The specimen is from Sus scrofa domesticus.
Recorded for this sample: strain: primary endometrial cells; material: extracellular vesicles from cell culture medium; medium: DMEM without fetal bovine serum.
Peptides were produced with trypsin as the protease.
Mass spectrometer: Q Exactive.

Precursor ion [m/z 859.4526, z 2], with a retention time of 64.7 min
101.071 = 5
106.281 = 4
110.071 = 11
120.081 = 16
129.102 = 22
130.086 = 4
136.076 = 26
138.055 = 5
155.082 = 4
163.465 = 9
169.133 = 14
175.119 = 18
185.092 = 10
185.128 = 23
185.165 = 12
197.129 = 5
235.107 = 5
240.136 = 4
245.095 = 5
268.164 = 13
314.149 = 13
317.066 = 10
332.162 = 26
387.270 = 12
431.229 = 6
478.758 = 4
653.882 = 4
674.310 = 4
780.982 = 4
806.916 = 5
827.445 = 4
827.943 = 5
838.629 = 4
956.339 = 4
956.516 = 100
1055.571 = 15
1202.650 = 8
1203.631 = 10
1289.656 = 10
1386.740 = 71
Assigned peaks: 101.071 immonium Q | 120.081 immonium F | 169.133 internal VP-CO | 175.119 y1 | 185.092 internal PS | 185.128 b2 | 197.129 internal VP | 235.107 internal SF | 245.095 internal M(ox)P | 268.164 b3-CH4SO | 314.149 b3-H2O | 332.162 b3 | 387.270 y3 | 431.229 internal PSFV | 478.758 y8²⁺ | 827.445 p-CH4SO²⁺ | 827.943 p-CH4SO²⁺ M+1 | 956.516 y8 | 1055.571 y9 | 1202.650 y10 | 1386.740 y12
Candidate: IAM(ox)PSFVPTQQDVLR - 99%
Intensity explained: 71%
Bond coverage: 7 of 14
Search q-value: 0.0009
Source protein: Guanine nucleotide-binding protein subunit alpha (GNA14, A4L2Z4)
Protein positions: 163-177
Precursor neutral mass: 1716.891 Da
Residues the ladder does not order: I1-A2, P4-S5, P8-D12, V13-L14